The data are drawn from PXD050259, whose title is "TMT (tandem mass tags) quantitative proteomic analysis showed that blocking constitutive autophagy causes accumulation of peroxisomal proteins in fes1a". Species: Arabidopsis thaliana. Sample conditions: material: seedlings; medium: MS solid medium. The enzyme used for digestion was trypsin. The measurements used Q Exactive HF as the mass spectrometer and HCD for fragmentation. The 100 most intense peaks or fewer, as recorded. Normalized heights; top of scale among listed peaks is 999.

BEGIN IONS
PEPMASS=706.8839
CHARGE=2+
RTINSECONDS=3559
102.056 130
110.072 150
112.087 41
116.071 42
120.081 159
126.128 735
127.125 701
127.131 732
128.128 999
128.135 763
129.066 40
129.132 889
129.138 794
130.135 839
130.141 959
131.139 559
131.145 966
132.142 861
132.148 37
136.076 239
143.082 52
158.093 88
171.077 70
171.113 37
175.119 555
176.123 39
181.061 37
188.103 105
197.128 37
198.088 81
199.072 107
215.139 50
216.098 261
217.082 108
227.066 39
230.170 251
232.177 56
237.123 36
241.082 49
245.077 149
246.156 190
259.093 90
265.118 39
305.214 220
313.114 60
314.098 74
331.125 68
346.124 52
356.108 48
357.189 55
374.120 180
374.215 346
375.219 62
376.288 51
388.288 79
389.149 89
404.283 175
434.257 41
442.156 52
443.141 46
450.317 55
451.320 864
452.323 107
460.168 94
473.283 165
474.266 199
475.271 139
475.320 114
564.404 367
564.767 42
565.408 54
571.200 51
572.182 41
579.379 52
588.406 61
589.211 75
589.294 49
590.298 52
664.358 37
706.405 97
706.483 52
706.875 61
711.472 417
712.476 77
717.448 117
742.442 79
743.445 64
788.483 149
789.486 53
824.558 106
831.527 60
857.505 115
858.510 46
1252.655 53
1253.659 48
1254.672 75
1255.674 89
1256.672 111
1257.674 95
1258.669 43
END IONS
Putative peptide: NTDEEIFIK[+304.2071] [confident]
Modified residues: a TMTpro tag on K9 | Formula: C57[13C]7H102N12[15N]2O21 | Monoisotopic mass: 1411.7520 Da | Precursor error: +0.9 ppm | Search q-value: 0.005 | Protein match: RGG repeats nuclear RNA binding protein C (RGGC, Q9LVT8) | Protein positions: 273-281 | Measured neutral mass: 1411.753 Da | Order not fixed by the main ion series: N1-T2
Marked peaks:
128.128,reporter
131.145,reporter
130.141,reporter
129.132,reporter
451.320,y1
132.142,reporter
130.135,reporter
129.138,reporter
128.135,reporter
126.128,reporter
127.131,reporter
127.125,reporter
131.139,reporter
711.472,y3
564.404,y2
216.098,b2
305.214,tag ion
374.120,internal DEE
120.081,F immonium
102.056,E immonium
452.323,y1 M+1
199.072,b2-NH3
824.558,y4
188.103,a2
460.168,b4
198.088,b2-H2O
712.476,y3 M+1
589.211,b5
314.098,b3-NH3
331.125,b3
313.114,b3-H2O
565.408,y2 M+1
346.124,internal TDE
442.156,b4-H2O
571.200,b5-H2O
356.108,internal DEE-H2O
443.141,b4-NH3
572.182,b5-NH3
132.148,reporter